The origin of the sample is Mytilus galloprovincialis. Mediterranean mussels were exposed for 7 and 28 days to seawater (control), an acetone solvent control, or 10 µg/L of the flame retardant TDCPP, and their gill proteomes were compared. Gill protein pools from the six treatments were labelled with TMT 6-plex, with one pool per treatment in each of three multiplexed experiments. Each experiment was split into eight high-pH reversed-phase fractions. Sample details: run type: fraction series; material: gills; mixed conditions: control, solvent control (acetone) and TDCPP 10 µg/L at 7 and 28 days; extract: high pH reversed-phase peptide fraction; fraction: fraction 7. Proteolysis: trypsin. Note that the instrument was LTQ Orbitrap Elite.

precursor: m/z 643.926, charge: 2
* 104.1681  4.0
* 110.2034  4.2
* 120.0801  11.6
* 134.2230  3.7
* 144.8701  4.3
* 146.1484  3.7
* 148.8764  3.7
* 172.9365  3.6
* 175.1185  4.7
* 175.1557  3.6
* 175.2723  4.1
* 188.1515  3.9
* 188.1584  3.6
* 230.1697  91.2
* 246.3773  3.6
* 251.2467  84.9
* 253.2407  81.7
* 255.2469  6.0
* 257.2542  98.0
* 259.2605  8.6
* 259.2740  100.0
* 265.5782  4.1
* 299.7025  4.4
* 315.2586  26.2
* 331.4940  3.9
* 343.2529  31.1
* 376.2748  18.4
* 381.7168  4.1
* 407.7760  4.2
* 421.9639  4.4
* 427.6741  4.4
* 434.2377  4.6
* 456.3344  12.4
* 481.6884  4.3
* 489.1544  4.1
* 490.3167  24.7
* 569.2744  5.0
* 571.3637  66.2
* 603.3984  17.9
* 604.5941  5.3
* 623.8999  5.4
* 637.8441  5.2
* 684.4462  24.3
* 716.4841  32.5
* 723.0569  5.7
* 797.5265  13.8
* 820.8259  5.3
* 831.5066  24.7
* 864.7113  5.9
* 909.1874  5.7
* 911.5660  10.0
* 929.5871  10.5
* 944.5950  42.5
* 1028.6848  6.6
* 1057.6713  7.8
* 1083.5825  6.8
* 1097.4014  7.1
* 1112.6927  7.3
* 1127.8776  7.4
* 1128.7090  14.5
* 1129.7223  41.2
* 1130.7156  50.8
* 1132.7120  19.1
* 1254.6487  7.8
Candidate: (+229.16)-ILDLLNK(+229.16) - 0.90; alternatively (+229.16)-ILDILNK(+229.16) - 0.05
Mods: a TMT 6/10/11-plex tag on the N-terminus and a TMT 6/10/11-plex tag on K7
Molecular formula: C54[13C]8H109N11[15N]2O15
Theoretical neutral mass: 1285.8375 Da
Matched intensity: 38%
Cleavages seen: 6 of 6
Observed mass: 1285.837 Da
Order taken from the database: none
Peak annotations, taking the likeliest candidate:
230.1697 → tag ion
315.2586 → a1
343.2529 → b1
376.2748 → y1
456.3344 → b2
490.3167 → y2
571.3637 → b3
603.3984 → y3
684.4462 → b4
716.4841 → y4
797.5265 → b5
831.5066 → y5
911.5660 → b6
944.5950 → y6